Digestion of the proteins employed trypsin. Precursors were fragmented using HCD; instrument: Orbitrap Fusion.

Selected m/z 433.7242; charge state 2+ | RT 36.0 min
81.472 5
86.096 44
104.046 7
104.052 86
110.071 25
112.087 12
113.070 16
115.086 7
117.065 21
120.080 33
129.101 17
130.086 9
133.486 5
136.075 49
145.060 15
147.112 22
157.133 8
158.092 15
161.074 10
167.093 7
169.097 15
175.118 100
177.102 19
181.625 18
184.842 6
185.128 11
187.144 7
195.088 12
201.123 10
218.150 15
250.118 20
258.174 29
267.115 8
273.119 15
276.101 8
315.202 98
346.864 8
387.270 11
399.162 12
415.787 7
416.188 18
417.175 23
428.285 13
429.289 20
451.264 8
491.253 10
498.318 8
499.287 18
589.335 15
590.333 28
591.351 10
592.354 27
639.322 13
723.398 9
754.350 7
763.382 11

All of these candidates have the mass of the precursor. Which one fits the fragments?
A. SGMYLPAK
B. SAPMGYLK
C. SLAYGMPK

A, which is SGMYLPAK. In terms of matched b and y ions, the counts are 7 for A, 1 for B and 2 for C.

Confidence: 0.99
Assignments: 147.112 y1, 218.150 y2, 315.202 y3, 428.285 y4, 591.351 y5, 145.060 b2, 276.101 b3, 129.101 y1-H2O, 130.086 y1-NH3, 201.123 y2-NH3, 117.065 a2, 86.096 immonium L/I, 104.052 immonium M, 136.075 immonium Y